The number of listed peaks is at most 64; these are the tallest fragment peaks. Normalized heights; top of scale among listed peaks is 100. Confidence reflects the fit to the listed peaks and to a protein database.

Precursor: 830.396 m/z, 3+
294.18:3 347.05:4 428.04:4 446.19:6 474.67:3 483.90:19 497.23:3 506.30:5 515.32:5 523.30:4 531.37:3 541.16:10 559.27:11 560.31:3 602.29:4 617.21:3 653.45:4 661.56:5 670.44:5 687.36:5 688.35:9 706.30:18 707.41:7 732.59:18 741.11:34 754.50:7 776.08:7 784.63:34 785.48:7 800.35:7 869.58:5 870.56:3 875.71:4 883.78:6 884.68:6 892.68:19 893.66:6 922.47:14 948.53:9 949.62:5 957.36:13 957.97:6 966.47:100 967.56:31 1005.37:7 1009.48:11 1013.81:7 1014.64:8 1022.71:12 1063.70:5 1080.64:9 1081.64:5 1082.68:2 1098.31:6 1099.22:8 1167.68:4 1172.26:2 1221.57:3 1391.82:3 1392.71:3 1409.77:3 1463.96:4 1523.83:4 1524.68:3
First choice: SSGDVLFDTSPDTSNPDTFLVFK
How sure: 0.99
Mods: none | Chemical formula: C111H165N25O40 | Calculated mass: 2488.1646 Da | Share of listed intensity explained: 74% | Backbone bonds with an ion: 16 of 22
What each peak is: 294.18 is y2 +FK; 506.30 is y4 +LV; 653.45 is y5 +F; 754.50 is y6 +T; 869.58 is y7 +D; 966.47 is y8 +P; 483.90 is y8++; 1080.64 is y9 +N; 1167.68 is y10 +S; 741.11 is y13++ +PDT; 784.63 is y14++ +S; 892.68 is y16++ +DT; 1022.71 is y18++ +LF; 347.05 is b4; 446.19 is b5 +V; 559.27 is b6 +L; 706.30 is b7 +F; 922.47 is b9 +DT; 1009.48 is b10 +S; 1221.57 is b12 +PD; 1409.77 is b14 +TS; 1172.26 is b22++; 948.53 is y8-H2O; 732.59 is y13-NH3++; 688.35 is b7-H2O; 602.29 is b12-H2O++; 541.16 is y9++ or b6-H2O; 957.36 is y17-H2O++ or y17-NH3++; 560.31 is b6 iso1; 707.41 is b7 iso1; 870.56 is y7 iso1; 967.56 is y8 iso1; 1081.64 is y9 iso1

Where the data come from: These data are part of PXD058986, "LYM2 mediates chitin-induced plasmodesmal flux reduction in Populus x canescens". Organism(s): Populus tremula x Populus alba. The sample: strain: INRA 717-1B4; material: leaf; extract: chitin bead affinity pull-down, SDS-PAGE gel slice in-gel tryptic digest. The digest was prepared with trypsin. The experiment used LTQ Orbitrap Velos as its mass spectrometer. Fragments were measured at unit resolution, so match them within 0.5 m/z.